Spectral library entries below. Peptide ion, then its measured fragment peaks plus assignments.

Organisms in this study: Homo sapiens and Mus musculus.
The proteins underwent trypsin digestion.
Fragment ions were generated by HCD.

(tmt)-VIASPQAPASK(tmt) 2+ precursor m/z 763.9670
173.149	6	?
175.119	5	?
175.156	4	?
178.302	5	?
188.160	5	?
226.119	11	internal PQ
230.170	100	whole tag
248.179	5	?
297.155	9	internal PQA
301.243	43	a1
329.238	78	b1
376.275	25	y1
384.188	5	internal ASPQ
414.327	9	a2
442.322	51	b2
463.308	23	y2
473.329	13	?
485.365	8	a3
491.319	7	?
513.360	53	b3
533.339	8	?
572.396	10	a4
582.380	6	b4-H2O
600.392	51	b4
613.385	4	y4-H2O
631.398	97	y4
702.435	36	y5
755.437	7	?
797.513	6	a6
825.505	18	b6
868.545	6	a7
896.539	15	b7
927.546	45	y7
994.572	5	?
1014.578	16	y8
1085.614	13	y9
1198.695	10	y10
1368.800	10	?
1369.793	17	?
1372.798	12	?
Posterior probability: 0.99

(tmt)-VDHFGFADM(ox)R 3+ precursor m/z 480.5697
110.071	34	immonium H
120.081	64	immonium F
158.092	5	y1-NH3
175.119	19	y1
205.097	6	internal FG
230.170	27	whole tag
241.129	4	?
258.156	55	y2-CH4SO
268.163	4	?
277.168	25	?
291.166	25	b3^2
301.244	4	a1
315.259	7	?
322.154	12	y2
329.239	7	b1
343.254	16	?
346.266	4	?
350.702	5	?
364.700	6	b4^2
367.231	5	?
372.280	4	?
376.277	5	?
393.211	17	b5^2
444.265	100	b2
452.747	6	?
458.282	6	?
501.312	4	?
553.329	17	a3
563.314	5	b3-H2O
571.365	4	?
572.368	6	?
581.324	51	b3
591.287	9	y5-CH4SO
648.309	41	y6-CH4SO
712.306	8	y6
795.375	11	y7-CH4SO
802.470	7	?
803.490	4	?
804.485	5	?
805.482	6	?
Posterior probability: 0.99

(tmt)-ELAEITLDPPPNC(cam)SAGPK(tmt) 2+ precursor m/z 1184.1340
178.292	3	?
230.170	34	whole tag
331.218	12	a1
359.213	39	b1
376.276	10	y1
444.301	5	a2
472.296	28	b2
473.328	23	y2
515.339	5	a3
530.350	33	y3
543.334	32	b3
578.804	12	y9^2
601.385	14	y4
627.329	7	y10^2
644.382	13	a4
672.376	79	b4
688.419	9	y5
724.311	4	?
757.462	5	a5
785.461	34	b5
842.495	7	?
848.452	7	y6
858.506	4	?
868.495	13	b6-H2O
886.507	26	b6
896.398	3	?
962.490	5	y7
981.576	6	b7-H2O
1059.543	34	y8
1096.585	9	?
1097.563	3	?
1098.547	3	?
1114.617	76	b8
1138.587	4	y9-H2O
1156.595	45	y9
1211.671	3	b9
1235.632	5	y10-H2O
1236.633	6	y10-NH3
1253.649	100	y10
1368.673	4	y11
Posterior probability: 0.99

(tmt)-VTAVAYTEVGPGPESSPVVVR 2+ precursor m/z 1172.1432
175.118	25	y1
230.170	100	whole tag
301.244	33	a1
329.238	50	b1
376.275	33	?
381.177	10	internal PGPE
430.286	46	b2
473.327	21	a3
483.311	10	b3-H2O
489.354	11	?
501.323	82	b3
530.347	9	?
569.378	12	y5
572.398	11	a4
600.392	67	b4
604.386	17	?
671.429	48	b5
743.441	22	y7
834.488	21	b6
935.537	12	b7
936.526	13	?
1046.568	9	b8-H2O
1064.586	20	b8
1123.608	19	y11
1124.611	27	?
1163.638	26	b9
1180.625	26	y12
1181.630	29	y12 iso1
1220.689	9	b10
1279.687	22	y13
1408.738	9	y14
1409.715	9	?
1509.801	8	y15
1510.788	25	?
1672.903	9	?
1673.859	25	?
1743.903	12	y17
1744.896	27	?
1843.949	10	?
1915.025	10	?
Posterior probability: 0.99

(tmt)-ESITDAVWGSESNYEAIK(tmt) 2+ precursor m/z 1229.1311
230.170	73	whole tag
314.134	11	?
331.218	13	a1
359.212	30	b1
376.275	100	y1
385.172	34	?
418.250	8	a2
446.245	39	b2
456.209	44	?
489.359	43	y2
531.334	15	a3
541.317	5	b3-H2O
559.329	24	b3
560.397	35	y3
569.293	15	?
590.408	26	?
660.377	14	b4
661.444	29	?
689.439	16	y4
757.390	6	b5-H2O
774.529	9	?
775.403	97	b5
818.449	7	a6
846.440	68	b6
852.500	11	y5
917.512	10	a7
945.509	46	b7
966.545	6	y6
1053.578	11	y7
1131.585	9	b8
1165.637	29	?
1189.609	5	?
1211.707	10	?
1220.626	9	prec-NH3^2
1269.654	6	y9
1326.674	14	y10
1327.676	17	y10 iso1
1512.748	12	y11
1513.756	22	y11 iso1
1683.858	10	?
Posterior probability: 0.99